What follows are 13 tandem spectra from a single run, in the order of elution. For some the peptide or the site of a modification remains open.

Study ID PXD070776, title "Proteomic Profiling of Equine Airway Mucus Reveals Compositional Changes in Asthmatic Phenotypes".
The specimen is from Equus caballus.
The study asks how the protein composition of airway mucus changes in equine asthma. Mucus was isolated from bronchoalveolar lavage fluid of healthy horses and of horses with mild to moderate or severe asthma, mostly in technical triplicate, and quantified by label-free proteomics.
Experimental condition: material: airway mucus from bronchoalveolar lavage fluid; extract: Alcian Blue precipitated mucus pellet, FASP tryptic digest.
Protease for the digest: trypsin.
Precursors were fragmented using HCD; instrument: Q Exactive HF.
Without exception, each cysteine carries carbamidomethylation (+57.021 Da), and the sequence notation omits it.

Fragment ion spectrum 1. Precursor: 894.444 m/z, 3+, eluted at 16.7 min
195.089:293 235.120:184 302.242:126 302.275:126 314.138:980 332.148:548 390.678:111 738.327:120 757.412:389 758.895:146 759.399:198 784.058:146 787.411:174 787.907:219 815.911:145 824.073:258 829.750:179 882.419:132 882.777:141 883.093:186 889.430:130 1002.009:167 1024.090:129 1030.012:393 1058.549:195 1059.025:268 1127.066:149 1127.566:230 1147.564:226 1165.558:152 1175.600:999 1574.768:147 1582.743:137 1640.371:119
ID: no confident match

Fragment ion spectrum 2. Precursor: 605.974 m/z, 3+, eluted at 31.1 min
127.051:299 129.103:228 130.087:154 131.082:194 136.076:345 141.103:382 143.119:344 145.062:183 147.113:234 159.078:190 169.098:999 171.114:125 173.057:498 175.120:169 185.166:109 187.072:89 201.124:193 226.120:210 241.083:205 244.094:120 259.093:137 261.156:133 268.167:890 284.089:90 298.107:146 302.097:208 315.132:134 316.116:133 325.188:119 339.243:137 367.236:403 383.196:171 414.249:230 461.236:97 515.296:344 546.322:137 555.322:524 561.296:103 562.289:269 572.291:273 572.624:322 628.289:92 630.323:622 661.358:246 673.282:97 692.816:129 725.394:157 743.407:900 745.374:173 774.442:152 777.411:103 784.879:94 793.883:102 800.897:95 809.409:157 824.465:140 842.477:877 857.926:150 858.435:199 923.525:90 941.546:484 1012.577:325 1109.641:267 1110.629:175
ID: SAAENEALQQLVTAQ[Deamidated]NK
Match confidence: moderate
Not ruled out: SAAENEALQQLVTAQN[Deamidated]K - very weak
The doubt is over which residue is modified.
Identified fragments (best match): y1-18 = 129.103, y1-17 = 130.087, y2^2+ = 131.082, y1 = 147.113, b2 = 159.078, y2 = 261.156, y4 = 461.236, y5 = 562.289, y6 = 661.358, b7 = 673.282, y7 = 774.442

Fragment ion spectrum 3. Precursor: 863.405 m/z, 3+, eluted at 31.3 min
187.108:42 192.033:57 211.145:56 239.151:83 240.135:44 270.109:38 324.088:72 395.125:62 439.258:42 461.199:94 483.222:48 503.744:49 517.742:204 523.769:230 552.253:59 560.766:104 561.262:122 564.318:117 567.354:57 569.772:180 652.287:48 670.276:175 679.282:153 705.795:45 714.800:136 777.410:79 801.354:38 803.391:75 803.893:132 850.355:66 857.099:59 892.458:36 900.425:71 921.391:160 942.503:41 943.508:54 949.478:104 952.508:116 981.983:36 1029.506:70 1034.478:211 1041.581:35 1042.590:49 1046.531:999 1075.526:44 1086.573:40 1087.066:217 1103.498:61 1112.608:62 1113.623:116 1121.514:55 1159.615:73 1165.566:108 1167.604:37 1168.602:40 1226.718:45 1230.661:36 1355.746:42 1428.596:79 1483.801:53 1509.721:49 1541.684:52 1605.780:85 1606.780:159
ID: not identified

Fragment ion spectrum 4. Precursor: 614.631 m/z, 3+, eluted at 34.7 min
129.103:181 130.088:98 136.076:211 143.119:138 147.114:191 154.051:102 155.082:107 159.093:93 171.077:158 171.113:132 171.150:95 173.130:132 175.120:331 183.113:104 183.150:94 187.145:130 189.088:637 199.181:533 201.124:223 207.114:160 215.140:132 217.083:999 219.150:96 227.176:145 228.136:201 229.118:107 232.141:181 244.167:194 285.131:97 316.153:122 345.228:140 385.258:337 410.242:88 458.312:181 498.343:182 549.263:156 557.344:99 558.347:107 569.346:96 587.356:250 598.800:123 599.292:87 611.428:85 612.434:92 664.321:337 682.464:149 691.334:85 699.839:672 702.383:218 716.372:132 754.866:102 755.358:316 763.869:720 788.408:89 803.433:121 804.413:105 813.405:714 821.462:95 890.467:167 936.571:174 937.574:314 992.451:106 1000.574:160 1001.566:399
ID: unknown

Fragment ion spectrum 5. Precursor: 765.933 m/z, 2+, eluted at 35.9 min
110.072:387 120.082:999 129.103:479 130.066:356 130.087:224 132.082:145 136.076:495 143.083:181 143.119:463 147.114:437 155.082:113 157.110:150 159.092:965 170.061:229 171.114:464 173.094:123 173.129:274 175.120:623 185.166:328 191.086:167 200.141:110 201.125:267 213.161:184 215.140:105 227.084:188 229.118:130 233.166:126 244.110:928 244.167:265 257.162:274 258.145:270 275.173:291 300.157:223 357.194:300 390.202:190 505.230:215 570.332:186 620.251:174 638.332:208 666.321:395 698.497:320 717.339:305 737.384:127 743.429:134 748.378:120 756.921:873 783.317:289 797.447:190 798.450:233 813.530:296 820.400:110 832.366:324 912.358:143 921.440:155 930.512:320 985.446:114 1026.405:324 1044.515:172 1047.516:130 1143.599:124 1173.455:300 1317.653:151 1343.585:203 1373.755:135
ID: RNTMVDDLVVLVR isolated at M+1
Match confidence: very strong
Identified fragments: y1-18 = 157.110, y1 = 175.120, y2-17 = 257.162, y6 = 698.497, b6 = 717.339, precursor-17^2+ = 756.921, y7 = 813.530, b7 = 832.366, b9 = 1044.515, b10 = 1143.599, y12 = 1373.755

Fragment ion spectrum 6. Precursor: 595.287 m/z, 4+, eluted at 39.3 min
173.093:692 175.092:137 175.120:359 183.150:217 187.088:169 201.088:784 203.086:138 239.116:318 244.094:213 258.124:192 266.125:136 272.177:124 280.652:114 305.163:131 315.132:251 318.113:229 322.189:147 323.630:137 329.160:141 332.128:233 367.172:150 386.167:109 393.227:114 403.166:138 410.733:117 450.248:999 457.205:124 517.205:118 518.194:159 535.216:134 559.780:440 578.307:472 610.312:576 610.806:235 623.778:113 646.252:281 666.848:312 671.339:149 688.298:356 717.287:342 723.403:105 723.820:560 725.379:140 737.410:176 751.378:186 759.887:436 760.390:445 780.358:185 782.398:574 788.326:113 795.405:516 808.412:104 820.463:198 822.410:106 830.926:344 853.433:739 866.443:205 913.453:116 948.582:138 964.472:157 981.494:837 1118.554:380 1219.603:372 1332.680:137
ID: AEMADQAAAWLTHQAGFQGAFR isolated at M+1
Match confidence: very strong
Identified fragments: a2 = 173.093, internal MA-28 = 175.092, y1 = 175.120, b2 = 201.088, internal MA = 203.086, internal TH = 239.116, internal DQ = 244.094, internal AW = 258.124, internal HQ = 266.125, y2-17 = 305.163, internal ADQ = 315.132, internal MAD = 318.113, y2 = 322.189, internal AAW = 329.160, b3 = 332.128, internal THQ = 367.172, internal ADQA = 386.167, y3 = 393.227, b4 = 403.166, y4 = 450.248, b5 = 518.194, y10^2+ = 559.780, y5 = 578.307, b6 = 646.252, y12^2+ = 666.848, b7 = 717.287, y6 = 725.379, y13-17^2+ = 751.378, y13^2+ = 759.887, y13^2+ isotope = 760.390, y7 = 782.398, b8 = 788.326, y14^2+ = 795.405, y15-17^2+ = 822.410, y15^2+ = 830.926, y8 = 853.433, y16^2+ = 866.443, y9-17 = 964.472, y9 = 981.494, y10 = 1118.554, y11 = 1219.603, y12 = 1332.680

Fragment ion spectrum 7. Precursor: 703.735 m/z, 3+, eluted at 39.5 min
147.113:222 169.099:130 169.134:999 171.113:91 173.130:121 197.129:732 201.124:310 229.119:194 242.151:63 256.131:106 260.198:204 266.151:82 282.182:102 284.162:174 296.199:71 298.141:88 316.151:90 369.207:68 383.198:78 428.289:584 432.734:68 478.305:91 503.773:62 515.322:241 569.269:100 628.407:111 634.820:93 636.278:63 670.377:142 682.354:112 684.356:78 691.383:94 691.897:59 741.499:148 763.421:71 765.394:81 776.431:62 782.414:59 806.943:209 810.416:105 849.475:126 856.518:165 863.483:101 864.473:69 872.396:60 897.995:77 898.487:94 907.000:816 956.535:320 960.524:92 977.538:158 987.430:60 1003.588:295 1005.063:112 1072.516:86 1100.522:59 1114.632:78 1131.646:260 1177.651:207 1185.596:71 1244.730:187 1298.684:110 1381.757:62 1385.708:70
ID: VPVSLSSGHLQFDLLSPAIK isolated at M+1
Match confidence: very strong
Identified fragments: y1 = 147.113, internal PA = 169.099, a2 = 169.134, internal SL-28 = 173.130, b2 = 197.129, internal SL = 201.124, internal DL = 229.119, internal LQ = 242.151, internal SPA = 256.131, y2 = 260.198, internal PVS-18 = 266.151, internal PAI = 282.182, internal PVS = 284.162, b3 = 296.199, y4 = 428.289, b9^2+ = 432.734, b5-18 = 478.305, y5 = 515.322, y6 = 628.407, b7 = 670.377, b13^2+ = 684.356, y14^2+ = 763.421, y15^2+ = 806.943, y8 = 856.518, y16^2+ = 863.483, y17-18^2+ = 897.995, y17-17^2+ = 898.487, y17^2+ = 907.000, y18^2+ = 956.535, b10 = 977.538, y9 = 1003.588, y19^2+ = 1005.063, y10 = 1131.646, y11 = 1244.730

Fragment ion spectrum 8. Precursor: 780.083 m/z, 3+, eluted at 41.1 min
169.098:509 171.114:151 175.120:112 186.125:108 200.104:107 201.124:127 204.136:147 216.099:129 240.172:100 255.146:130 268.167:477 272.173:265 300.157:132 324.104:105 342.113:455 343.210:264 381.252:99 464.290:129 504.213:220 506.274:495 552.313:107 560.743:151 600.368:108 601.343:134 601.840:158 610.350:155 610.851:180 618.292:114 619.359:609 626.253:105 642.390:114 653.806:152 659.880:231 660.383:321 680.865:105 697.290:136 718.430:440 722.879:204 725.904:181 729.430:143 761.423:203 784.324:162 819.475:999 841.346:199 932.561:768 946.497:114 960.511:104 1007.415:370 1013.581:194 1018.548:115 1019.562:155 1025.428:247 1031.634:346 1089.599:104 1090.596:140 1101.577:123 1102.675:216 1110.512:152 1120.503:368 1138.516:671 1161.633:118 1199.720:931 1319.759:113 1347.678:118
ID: AQDSHSASGPSLPAVLTVLYAPR isolated at M+1
Match confidence: very strong
Identified fragments: internal PA = 169.098, internal AV = 171.114, y1 = 175.120, b2 = 200.104, internal SL = 201.124, internal ASG = 216.099, y2-17 = 255.146, internal PAV = 268.167, y2 = 272.173, y3 = 343.210, internal LPAV = 381.252, b11-18^2+ = 504.213, y4 = 506.274, y11^2+ = 600.368, b13^2+ = 618.292, y5 = 619.359, b6 = 626.253, b14^2+ = 653.806, b7 = 697.290, y6 = 718.430, b8 = 784.324, y7 = 819.475, b9 = 841.346, y8 = 932.561, b11-18 = 1007.415, b11 = 1025.428, y9 = 1031.634, y10 = 1102.675, b12-18 = 1120.503, b12 = 1138.516, y11 = 1199.720

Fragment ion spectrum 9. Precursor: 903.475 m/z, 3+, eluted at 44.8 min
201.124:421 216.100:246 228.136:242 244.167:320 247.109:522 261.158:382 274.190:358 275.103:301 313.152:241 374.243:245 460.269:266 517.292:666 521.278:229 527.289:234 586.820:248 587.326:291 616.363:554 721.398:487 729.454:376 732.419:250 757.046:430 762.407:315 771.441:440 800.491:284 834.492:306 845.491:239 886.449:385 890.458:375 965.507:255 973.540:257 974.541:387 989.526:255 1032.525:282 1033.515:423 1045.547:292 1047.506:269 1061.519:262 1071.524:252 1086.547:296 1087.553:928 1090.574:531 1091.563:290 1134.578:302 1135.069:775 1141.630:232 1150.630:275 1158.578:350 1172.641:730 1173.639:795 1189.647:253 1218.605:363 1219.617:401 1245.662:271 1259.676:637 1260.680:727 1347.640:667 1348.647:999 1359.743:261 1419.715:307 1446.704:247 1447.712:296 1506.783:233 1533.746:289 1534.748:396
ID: RLFAQLAGDDMEVSPTELMNILNK isolated at M+3
Match confidence: strong
Identified fragments: y4^2+ = 244.167, y2 = 261.158, y3 = 374.243, y10^2+ = 586.820, y10^2+ isotope = 587.326, b5 = 616.363, b6 = 729.454, y6 = 732.419, b7 = 800.491, y7 = 845.491, y8 = 974.541, b10 = 1087.553, y10 = 1172.641, y10 isotope = 1173.639, b11 = 1218.605, b11 isotope = 1219.617, y11 = 1259.676, y11 isotope = 1260.680, b12 = 1347.640, b12 isotope = 1348.647, b13 = 1446.704, b13 isotope = 1447.712, b14 = 1533.746, b14 isotope = 1534.748

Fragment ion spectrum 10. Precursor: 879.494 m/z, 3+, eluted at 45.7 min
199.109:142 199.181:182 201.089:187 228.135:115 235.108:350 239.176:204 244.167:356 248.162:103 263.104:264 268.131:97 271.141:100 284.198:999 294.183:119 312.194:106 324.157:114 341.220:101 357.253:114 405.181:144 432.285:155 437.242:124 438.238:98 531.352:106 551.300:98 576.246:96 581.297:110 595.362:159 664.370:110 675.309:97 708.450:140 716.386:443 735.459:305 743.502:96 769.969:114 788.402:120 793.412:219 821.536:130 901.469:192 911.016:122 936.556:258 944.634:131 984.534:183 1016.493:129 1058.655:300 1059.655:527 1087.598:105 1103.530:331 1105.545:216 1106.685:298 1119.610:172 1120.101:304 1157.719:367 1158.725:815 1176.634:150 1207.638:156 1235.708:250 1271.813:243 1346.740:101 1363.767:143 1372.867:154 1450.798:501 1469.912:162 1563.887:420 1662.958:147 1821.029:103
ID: GLLIGN[Deamidated]VM[Oxidation]SAVLSQEGIDILTHLPK isolated at M+1
Match confidence: weak
Not ruled out: GLLIGNVM[Oxidation]SAVLSQEGIDILTHLPK isolated at M+2 - very weak
A deamidated peptide is hard to tell from a heavier isotope of the unmodified one.
Identified fragments (best match): y2 = 244.167, b3 = 284.198, y3 = 357.253, internal VM[Oxidation]SA = 405.181, y5 = 595.362, y6 = 708.450, y7 = 821.536, y17^2+ = 911.016, y8 = 936.556, y18^2+ = 984.534, y21^2+ = 1120.101, y22^2+ = 1176.634, y11 = 1235.708, y12-17 = 1346.740, y12 = 1363.767, y13 = 1450.798, y14 = 1563.887, y15 = 1662.958, y17 = 1821.029

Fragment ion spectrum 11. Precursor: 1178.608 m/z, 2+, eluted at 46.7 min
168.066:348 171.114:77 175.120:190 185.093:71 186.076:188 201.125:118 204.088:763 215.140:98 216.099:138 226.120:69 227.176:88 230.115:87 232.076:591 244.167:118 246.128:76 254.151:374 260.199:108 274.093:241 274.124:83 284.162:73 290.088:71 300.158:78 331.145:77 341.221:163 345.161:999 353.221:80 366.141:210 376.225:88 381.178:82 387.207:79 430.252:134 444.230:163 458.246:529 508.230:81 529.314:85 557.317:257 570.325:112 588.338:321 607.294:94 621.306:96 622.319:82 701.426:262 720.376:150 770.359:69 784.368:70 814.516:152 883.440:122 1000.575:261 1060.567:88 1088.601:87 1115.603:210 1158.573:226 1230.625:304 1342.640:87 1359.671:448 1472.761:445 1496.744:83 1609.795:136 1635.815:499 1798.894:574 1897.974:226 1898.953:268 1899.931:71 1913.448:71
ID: ACIIVYYIEDDGEIINDVLK isolated at M+1
Match confidence: very strong
Identified fragments: internal II = 227.176, b2 = 232.076, internal CI-28 = 246.128, y2 = 260.199, internal CI = 274.124, internal GEI = 300.158, internal IIN = 341.221, b3 = 345.161, internal IVY = 376.225, internal CII = 387.207, a4 = 430.252, b4 = 458.246, b5 = 557.317, y5-18 = 570.325, y5 = 588.338, y11-17^2+ = 607.294, y6 = 701.426, b6 = 720.376, y7 = 814.516, b7 = 883.440, y9 = 1000.575, y10 = 1115.603, y11 = 1230.625, y12-17 = 1342.640, y12 = 1359.671, y13 = 1472.761, y14 = 1635.815, y15 = 1798.894, y16 = 1897.974

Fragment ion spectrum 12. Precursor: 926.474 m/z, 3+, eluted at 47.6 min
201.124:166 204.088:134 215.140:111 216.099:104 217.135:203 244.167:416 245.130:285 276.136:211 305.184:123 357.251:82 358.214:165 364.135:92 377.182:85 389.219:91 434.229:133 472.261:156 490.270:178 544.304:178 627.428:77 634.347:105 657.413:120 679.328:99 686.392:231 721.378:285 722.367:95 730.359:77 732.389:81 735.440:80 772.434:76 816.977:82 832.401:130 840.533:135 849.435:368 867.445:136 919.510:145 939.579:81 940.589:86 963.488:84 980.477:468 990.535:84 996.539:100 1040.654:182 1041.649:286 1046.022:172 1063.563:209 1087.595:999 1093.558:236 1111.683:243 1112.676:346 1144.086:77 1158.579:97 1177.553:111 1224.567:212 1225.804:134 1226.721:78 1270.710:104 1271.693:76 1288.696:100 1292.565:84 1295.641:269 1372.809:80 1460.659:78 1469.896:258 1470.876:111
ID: AGFITPVPGGVGPMTVAMLMQSTVESAK isolated at M+1
Match confidence: strong
Identified fragments: y2-17 = 201.124, b3 = 276.136, y3 = 305.184, b4 = 389.219, y4 = 434.229, b5-18 = 472.261, b5 = 490.270, y6 = 634.347, b7 = 686.392, y7 = 721.378, y8 = 849.435, y9 = 980.477, y21^2+ = 1046.022, y10 = 1093.558, y23^2+ = 1144.086, y12 = 1295.641

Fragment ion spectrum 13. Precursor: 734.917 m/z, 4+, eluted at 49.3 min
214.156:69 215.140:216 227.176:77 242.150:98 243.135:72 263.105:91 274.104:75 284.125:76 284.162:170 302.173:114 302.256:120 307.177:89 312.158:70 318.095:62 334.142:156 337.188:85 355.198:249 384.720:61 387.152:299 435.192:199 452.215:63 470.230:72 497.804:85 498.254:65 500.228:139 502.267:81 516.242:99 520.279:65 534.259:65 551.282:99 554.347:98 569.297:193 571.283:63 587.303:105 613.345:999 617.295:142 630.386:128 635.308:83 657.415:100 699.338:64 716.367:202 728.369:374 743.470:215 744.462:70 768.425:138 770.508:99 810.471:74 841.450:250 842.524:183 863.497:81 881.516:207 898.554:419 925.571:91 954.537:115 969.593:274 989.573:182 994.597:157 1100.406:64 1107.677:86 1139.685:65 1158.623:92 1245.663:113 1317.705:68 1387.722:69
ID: QLLSPGTALILLEAQAASGFLLDPVQNR isolated at M+1
Match confidence: strong
Identified fragments: a2 = 214.156, b2 = 242.150, y5^2+ = 307.177, internal DPV = 312.158, internal LSPG = 355.198, y5 = 613.345, y6 = 728.369, b8 = 768.425, y7 = 841.450, b9-18 = 863.497, b9 = 881.516, y8 = 954.537, b10 = 994.597, b11 = 1107.677, y10 = 1158.623, y11 = 1245.663, y13 = 1387.722